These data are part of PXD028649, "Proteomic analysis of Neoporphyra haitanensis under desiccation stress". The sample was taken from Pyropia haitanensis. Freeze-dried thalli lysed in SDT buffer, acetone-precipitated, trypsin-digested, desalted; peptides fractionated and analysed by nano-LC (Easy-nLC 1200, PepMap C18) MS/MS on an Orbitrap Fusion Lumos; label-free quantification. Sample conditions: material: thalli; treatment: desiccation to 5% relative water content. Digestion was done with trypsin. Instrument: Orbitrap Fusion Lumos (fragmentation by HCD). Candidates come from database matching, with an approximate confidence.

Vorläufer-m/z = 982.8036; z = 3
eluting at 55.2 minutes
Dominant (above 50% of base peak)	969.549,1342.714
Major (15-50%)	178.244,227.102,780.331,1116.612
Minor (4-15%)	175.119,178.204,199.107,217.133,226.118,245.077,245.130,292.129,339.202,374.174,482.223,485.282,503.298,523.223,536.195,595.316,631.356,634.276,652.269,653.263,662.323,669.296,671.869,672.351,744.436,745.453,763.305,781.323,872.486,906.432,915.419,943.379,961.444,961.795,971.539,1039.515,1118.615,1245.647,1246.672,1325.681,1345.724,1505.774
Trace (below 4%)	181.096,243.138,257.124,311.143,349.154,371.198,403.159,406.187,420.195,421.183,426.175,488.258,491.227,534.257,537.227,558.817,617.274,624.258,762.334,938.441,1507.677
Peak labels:
175.119  y(1)
503.298  y(4)
631.356  y(5)
744.436  y(6)
872.486  y(7)
969.549  y(8)
485.282  y(8)(2+)
1116.612  y(9)
558.817  y(9)(2+)
1245.647  y(10)
1342.714  y(11)
671.869  y(11)(2+)
1505.774  y(12)
292.129  b(2)
349.154  b(3)
420.195  b(4)
662.323  b(6)
906.432  b(8)
1325.681  y(11)-NH3
403.159  b(4)-NH3
199.107  int EP-CO
217.133  int PF-CO
226.118  int PQ
227.102  int EP
245.077  int DE
245.130  int PF
257.124  int QQ
339.202  int PQL
374.174  int EPF
523.223  int PFYD
536.195  int YDEQ
595.316  int PQLQQ
Top hit: YQGALEPFYDEQYPEFPQLQQTVR
Confidence in the match: confident, 99%
Mass error: +0.6 ppm
Share of listed intensity explained: 68%
Source protein: Uncharacterized protein (I4F81_012465, A0ACC3CI98)
Position in protein: 452-475
Measured neutral mass: 2945.389 Da